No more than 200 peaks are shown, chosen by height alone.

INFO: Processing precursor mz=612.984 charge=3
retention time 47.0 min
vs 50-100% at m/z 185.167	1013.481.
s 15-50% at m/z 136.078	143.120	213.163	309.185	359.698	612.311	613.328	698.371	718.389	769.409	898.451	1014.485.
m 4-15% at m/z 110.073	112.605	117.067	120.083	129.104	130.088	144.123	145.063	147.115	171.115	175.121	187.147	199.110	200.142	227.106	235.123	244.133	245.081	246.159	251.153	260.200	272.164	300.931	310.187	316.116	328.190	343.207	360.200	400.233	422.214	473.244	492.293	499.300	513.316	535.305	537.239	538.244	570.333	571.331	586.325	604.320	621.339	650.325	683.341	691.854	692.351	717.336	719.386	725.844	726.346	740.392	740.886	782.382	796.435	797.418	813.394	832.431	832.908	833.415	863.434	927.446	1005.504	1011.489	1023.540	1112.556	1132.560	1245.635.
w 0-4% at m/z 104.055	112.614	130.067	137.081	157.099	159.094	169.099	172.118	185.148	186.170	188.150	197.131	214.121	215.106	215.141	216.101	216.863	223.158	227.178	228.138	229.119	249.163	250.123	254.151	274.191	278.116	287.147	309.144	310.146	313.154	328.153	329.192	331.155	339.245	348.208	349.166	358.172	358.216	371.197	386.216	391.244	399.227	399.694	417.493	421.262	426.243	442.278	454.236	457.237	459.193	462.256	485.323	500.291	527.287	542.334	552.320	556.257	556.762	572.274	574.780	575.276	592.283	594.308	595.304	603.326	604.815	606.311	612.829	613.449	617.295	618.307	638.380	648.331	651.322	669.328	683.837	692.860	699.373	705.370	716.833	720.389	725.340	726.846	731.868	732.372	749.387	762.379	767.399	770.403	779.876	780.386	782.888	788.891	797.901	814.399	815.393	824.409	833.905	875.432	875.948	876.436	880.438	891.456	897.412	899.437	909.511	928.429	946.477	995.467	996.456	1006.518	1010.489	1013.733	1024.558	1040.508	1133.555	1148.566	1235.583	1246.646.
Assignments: y1 at 147.115; y2 at 260.200; y3 at 391.244; y4 at 492.293; y5 at 621.339; y6 at 718.389; y6^2+ at 359.698; y7 at 832.431; y8 at 946.477; y9 at 1132.560; y10 at 1245.635; y11^2+ at 691.854; y12^2+ at 740.392; y13^2+ at 797.418; b2 at 145.063; b3 at 244.133; b4 at 358.172; b6 at 592.283; b7 at 705.370; b8 at 891.456; b9 at 1005.504; y1-18 at 129.104; y1-17 at 130.088; y5-18 at 603.326; y11-17^2+ at 683.341; y12-17^2+ at 731.868; y13-17^2+ at 788.891; a2 at 117.067; immonium M at 104.055; immonium H at 110.073; immonium W at 159.094; y6^2+ 13C at 360.200; y11-17^2+ 13C at 683.837; y11^2+ 13C at 692.351; y6 13C at 719.386; y6 13C2 at 720.389; y12-17^2+ 13C at 732.372; y12^2+ 13C at 740.886; y9 13C at 1133.555; y10 13C at 1246.646
First choice: SGVNPHLWNNPETMIK
P(correct): 0.99
Elemental formula: C81H125N23O24S; Theoretical neutral mass: 1835.8989 Da; Explained intensity: 18%; Bonds covered: 14 of 15; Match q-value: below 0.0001; Neutral mass: 1835.930 Da; Residues whose order the peaks leave open: S1-G2
Another precursor seems to contribute: LVDEAYNFVR/2 at m/z 613.32, with y1 at 175.121; b2 at 213.163; y2 at 274.191; b3 at 328.190; y3 at 421.262; b4 at 457.237; y4 at 535.305; y5 at 698.371; y6 at 769.409; y7 at 898.451; y8 at 1013.481; y9 at 1112.556

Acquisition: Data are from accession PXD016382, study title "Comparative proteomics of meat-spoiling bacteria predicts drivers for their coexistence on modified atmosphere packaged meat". Conditions of this sample: material: bacterial cells; medium: meat simulation medium; time: exponential growth phase. Proteins were digested with trypsin. Spectra were acquired by HCD fragmentation; the instrument was Q Exactive HF-X.